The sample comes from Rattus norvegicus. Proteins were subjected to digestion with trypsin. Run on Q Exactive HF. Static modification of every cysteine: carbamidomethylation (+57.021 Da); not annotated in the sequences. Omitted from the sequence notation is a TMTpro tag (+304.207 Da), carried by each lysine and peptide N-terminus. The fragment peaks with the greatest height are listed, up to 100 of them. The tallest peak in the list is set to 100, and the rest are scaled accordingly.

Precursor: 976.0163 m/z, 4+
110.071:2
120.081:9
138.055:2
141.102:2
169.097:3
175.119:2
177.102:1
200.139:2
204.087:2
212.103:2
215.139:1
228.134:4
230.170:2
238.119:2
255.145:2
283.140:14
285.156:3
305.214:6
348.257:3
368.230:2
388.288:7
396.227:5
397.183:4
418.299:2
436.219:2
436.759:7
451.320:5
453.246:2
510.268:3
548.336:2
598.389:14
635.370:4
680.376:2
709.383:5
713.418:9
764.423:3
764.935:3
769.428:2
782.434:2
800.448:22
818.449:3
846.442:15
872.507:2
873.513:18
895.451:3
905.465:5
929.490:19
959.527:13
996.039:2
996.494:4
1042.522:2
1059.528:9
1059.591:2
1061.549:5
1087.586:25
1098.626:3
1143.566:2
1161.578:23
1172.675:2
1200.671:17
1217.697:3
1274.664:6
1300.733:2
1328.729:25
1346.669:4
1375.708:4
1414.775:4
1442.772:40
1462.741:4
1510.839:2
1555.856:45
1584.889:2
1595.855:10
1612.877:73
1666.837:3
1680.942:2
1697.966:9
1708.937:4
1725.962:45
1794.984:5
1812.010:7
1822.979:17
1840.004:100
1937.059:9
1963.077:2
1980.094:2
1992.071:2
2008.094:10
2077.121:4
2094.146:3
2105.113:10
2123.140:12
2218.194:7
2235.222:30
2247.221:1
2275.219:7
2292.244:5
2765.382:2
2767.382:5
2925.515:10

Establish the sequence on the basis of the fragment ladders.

The neutral mass calculated from the precursor m/z 976.0163 and charge 4+ is 3900.036 Da.

y series read C-terminus first; origin at water plus a proton (19.018):
y2 598.389: +579.371 = maybe F + K(+304.21); order not shown
y3 713.418: +115.029 = D
y4 800.448: +87.030 = S
y5 929.490: +129.042 = E
y7 1161.578: +232.088 = maybe M + T; order not shown
y8 1274.664: +113.086 = L/I
y9 1375.708: +101.044 = T
y10 1462.741: +87.033 = S
y12 1666.837: +204.096 = maybe F + G; order not shown
Gap from the last y ion to MH+: 2234.21 = an unresolved gap

The b series is read from the N-terminus and starts from a proton (1.007):
b? 709.383: +708.376 = an unresolved gap
b? 846.442: +137.059 = H
b? 959.527: +113.085 = L/I
b? 1087.586: +128.059 = Q
b? 1200.671: +113.085 = L/I
b? 1328.729: +128.058 = Q
b? 1442.772: +114.043 = N
b? 1555.856: +113.084 = L/I
b? 1612.877: +57.021 = G
b? 1725.962: +113.085 = L/I
b? 1840.004: +114.042 = N
b? 1937.059: +97.055 = P
b? 2008.094: +71.035 = A
b? 2235.222: +227.128 = maybe A + R, or L/I + N, or Q + V; order not shown
b? 2292.244: +57.022 = G

Given the precursor mass, the b ion at 2292.244 and the y ion at 1462.741 break bonds that are 147.07 apart: F

That gives {708.376}HLQLQNLGLNPA{227.128}GFSTL{232.088}ESD{579.371}; these steps do not settle the rest. Mass does not tell L from I, so L stands for either.

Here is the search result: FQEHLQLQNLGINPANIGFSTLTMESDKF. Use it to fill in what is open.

[TMTpro]-FQE accounts for the 708.376 gap (calc. 708.377).
NI accounts for the 227.128 gap (calc. 227.127).
TM accounts for the 232.088 gap (calc. 232.088).
K[TMTpro]F accounts for the 579.371 gap (calc. 579.371).
The peptide's calculated mass is 3900.038 Da.

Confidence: 0.99
Marked peaks: b13 = 1840.004, b11 = 1612.877, b10 = 1555.856, b12 = 1725.962, b9 = 1442.772, b17 = 2235.222, b6 = 1087.586, b8 = 1328.729, y7 = 1161.578, y4 = 800.448, y5 = 929.490, b13-NH3 = 1822.979, b7 = 1200.671, b4 = 846.442, y2 = 598.389, int(NPA) = 283.140, b5 = 959.527, b16-NH3 = 2105.113, b15 = 2008.094, b11-NH3 = 1595.855, y24-NH3 = 2925.515, y3 = 713.418, a12 = 1697.966, b14 = 1937.059, imm F = 120.081, b17-NH3 = 2218.194, a13 = 1812.010, b18-NH3 = 2275.219, tag ion = 305.214, y8 = 1274.664, b18 = 2292.244, int(INPA) = 396.227, b3 = 709.383, b12-NH3 = 1708.937, y9 = 1375.708, a9 = 1414.775, int(NPAN) = 397.183, int(SDK) = 635.370, y10 = 1462.741, int(NL) = 228.134, y12 = 1666.837, int(NLG) = 285.156, int(PA) = 169.097, a4 = 818.449, a8 = 1300.733, a7 = 1172.675, a6 = 1059.591, y7-H2O = 1143.566, imm H = 110.071, int(NP) = 212.103, a11 = 1584.889, b15-NH3(2+) = 996.039, int(PA-CO) = 141.102, int(DK) = 548.336, int(NL-CO) = 200.139, int(PANIG) = 453.246, b10-H2O(2+) = 769.428, a15 = 1980.094, y6-H2O = 1042.522, y4-H2O = 782.434, int(TL) = 215.139